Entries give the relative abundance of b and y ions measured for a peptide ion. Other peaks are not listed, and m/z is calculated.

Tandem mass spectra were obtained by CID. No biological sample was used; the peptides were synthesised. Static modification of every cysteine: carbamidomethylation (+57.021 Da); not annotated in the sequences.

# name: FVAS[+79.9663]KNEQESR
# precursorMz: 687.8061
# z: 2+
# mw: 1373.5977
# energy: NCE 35
idx	m/z	Abundance	Annotation
1	247.144	31	b2
2	262.151	52	y2
3	318.181	8	b3
4	381.672	1	y6++
5	391.194	16	y3
6	428.684	3	b7++
7	445.720	4	y7++
8	485.180	3	b4
9	492.713	5	b8++
10	519.252	45	y4
11	529.219	14	y8++
12	557.234	5	b9++
13	564.738	16	y9++
14	600.750	13	b10++
15	613.275	20	b5
16	614.272	17	y10++
17	648.295	100	y5
18	727.317	11	b6
19	762.338	77	y6
20	856.360	12	b7
21	890.433	32	y7
22	984.419	8	b8
23	1057.431	11	y8
24	1113.461	20	b9
25	1128.468	10	y9
26	1200.493	3	b10
27	1227.536	3	y10
//

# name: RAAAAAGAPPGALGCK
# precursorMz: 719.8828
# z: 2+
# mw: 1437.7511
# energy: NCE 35
idx	m/z	Abundance	Annotation
1	307.143	7	y2
2	364.165	15	y3
3	369.206	1	b9++
4	370.220	2	b4
5	441.257	3	b5
6	446.243	3	b11++
7	477.249	11	y4
8	481.762	4	b12++
9	512.294	6	b6
10	538.304	4	b13++
11	548.286	8	y5
12	566.815	3	b14++
13	569.315	7	b7
14	570.795	1	y13++
15	605.308	9	y6
16	606.314	10	y14++
17	640.353	100	b8
18	641.832	24	y15++
19	646.830	10	b15++
20	702.360	36	y7
21	737.405	8	b9
22	799.413	91	y8
23	834.458	1	b10
24	870.450	4	y9
25	891.480	8	b11
26	927.472	6	y10
27	962.517	26	b12
28	998.509	4	y11
29	1069.546	3	y12
30	1075.601	31	b13
31	1132.622	16	b14
32	1140.583	1	y13
33	1211.620	2	y14
34	1282.657	2	y15
35	1292.653	9	b15
//

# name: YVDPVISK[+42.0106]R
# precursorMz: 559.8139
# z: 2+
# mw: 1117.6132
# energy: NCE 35
idx	m/z	Abundance	Annotation
1	175.119	6	y1
2	263.139	20	b2
3	322.708	1	y5++
4	345.224	5	y2
5	371.235	17	y6++
6	378.166	38	b3
7	428.748	35	y7++
8	432.257	27	y3
9	472.758	1	b8++
10	475.219	3	b4
11	478.282	1	y8++
12	545.341	16	y4
13	574.287	6	b5
14	644.409	3	y5
15	687.371	18	b6
16	741.462	63	y6
17	774.403	6	b7
18	856.489	100	y7
19	944.509	6	b8
20	955.557	1	y8
//

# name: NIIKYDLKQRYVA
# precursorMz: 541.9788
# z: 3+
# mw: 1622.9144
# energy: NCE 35
idx	m/z	Abundance	Annotation
1	228.134	5	b2
2	341.218	3	b3
3	382.724	3	y6++
4	430.747	2	b7++
5	439.266	100	y7++
6	496.780	1	y8++
7	508.288	3	y4
8	578.311	11	y9++
9	636.346	20	y5
10	642.359	12	y10++
11	698.901	65	y11++
12	747.404	55	b6
13	755.443	2	y12++
14	764.441	2	y6
15	767.941	4	b12++
16	860.488	2	b7
17	877.525	1	y7
//

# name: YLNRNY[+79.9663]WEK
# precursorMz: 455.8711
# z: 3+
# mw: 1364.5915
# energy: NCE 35
idx	m/z	Abundance	Annotation
1	277.155	7	b2
2	488.208	5	y6++
3	545.729	100	b7++
4	601.771	26	y8++
5	610.250	5	b8++
//

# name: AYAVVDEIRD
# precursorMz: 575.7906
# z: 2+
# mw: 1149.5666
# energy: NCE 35
idx	m/z	Abundance	Annotation
1	235.108	20	b2
2	290.146	7	y2
3	306.145	38	b3
4	373.688	4	y6++
5	403.230	12	y3
6	405.213	47	b4
7	423.222	2	y7++
8	458.740	12	y8++
9	504.282	35	b5
10	509.272	48	b9++
11	532.273	17	y4
12	540.272	6	y9++
13	619.309	7	b6
14	647.299	64	y5
15	746.368	100	y6
16	748.351	8	b7
17	845.436	33	y7
18	861.435	7	b8
19	916.473	38	y8
//

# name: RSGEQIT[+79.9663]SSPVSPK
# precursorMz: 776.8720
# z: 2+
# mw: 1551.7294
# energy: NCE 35
idx	m/z	Abundance	Annotation
1	244.140	28	b2
2	301.162	4	b3
3	331.198	38	y3
4	430.266	17	y4
5	441.702	2	y8++
6	470.200	1	b8++
7	498.244	7	y9++
8	513.716	10	b9++
9	527.319	69	y5
10	558.263	9	b5
11	611.777	21	b11++
12	614.351	39	y6
13	626.795	5	y11++
14	655.305	10	y12++
15	671.347	28	b6
16	698.821	15	y13++
17	701.383	100	y7
18	703.819	17	b13++
19	852.361	6	b7
20	882.397	15	y8
21	939.393	7	b8
22	995.481	4	y9
23	1026.425	21	b9
24	1123.539	2	y10
25	1222.546	29	b11
26	1252.582	1	y11
27	1309.604	27	y12
28	1396.636	1	y13
29	1406.631	3	b13
//

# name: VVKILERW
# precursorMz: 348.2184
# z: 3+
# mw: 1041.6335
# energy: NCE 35
idx	m/z	Abundance	Annotation
1	199.144	10	b2
2	205.097	9	y1
3	277.207	4	b5++
4	302.166	5	y4++
5	327.239	3	b3
6	341.729	13	b6++
7	361.198	3	y2
8	419.779	2	b7++
9	422.756	100	y6++
10	440.323	2	b4
11	472.290	95	y7++
12	490.241	9	y3
13	603.325	3	y4
14	716.409	5	y5
//

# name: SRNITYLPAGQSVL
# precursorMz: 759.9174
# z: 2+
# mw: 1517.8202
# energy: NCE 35
idx	m/z	Abundance	Annotation
1	471.267	4	b4
2	503.282	2	y5
3	572.315	8	b5
4	601.320	5	b11++
5	644.836	6	b12++
6	671.372	95	y7
7	694.370	26	b13++
8	735.378	28	b6
9	784.456	29	y8
10	848.462	100	b7
11	945.515	1	b8
12	947.520	5	y9
13	1016.552	12	b9
14	1048.567	4	y10
15	1073.574	2	b10
16	1201.632	6	b11
17	1288.664	2	b12
//

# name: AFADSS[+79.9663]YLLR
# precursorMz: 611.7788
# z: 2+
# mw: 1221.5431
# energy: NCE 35
idx	m/z	Abundance	Annotation
1	175.119	13	y1
2	219.113	40	b2
3	288.203	53	y2
4	290.150	19	b3
5	366.178	11	y5++
6	401.287	46	y3
7	405.177	21	b4
8	409.694	11	y6++
9	467.208	13	y7++
10	492.209	10	b5
11	502.726	100	y8++
12	564.350	50	y4
13	576.260	72	y9++
14	659.207	4	b6
15	731.349	13	y5
16	818.381	39	y6
17	822.271	10	b7
18	933.408	48	y7
19	935.355	10	b8
20	1004.445	96	y8
21	1048.439	20	b9
//

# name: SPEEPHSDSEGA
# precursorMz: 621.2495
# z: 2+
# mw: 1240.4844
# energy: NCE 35
idx	m/z	Abundance	Annotation
1	276.119	2	y3
2	314.135	25	b3
3	363.151	4	y4
4	382.664	2	b7++
5	443.177	26	b4
6	478.178	11	y5
7	483.694	3	b9++
8	529.207	15	y10++
9	540.230	16	b5
10	548.215	100	b10++
11	565.210	12	y6
12	576.726	73	b11++
13	577.733	73	y11++
14	677.289	12	b6
15	702.269	7	y7
16	764.321	7	b7
17	799.322	81	y8
18	879.348	13	b8
19	928.364	29	y9
20	966.380	15	b9
21	1057.407	26	y10
22	1095.422	20	b10
//

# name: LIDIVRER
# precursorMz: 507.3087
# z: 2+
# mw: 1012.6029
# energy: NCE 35
idx	m/z	Abundance	Annotation
1	175.119	13	y1
2	227.175	5	b2
3	280.169	2	y4++
4	304.162	4	y2
5	336.711	100	y5++
6	342.202	10	b3
7	394.225	15	y6++
8	450.767	10	y7++
9	455.286	2	b4
10	460.263	4	y3
11	559.331	5	y4
12	672.415	2	y5
13	710.456	4	b6
14	787.442	13	y6
15	839.499	23	b7
//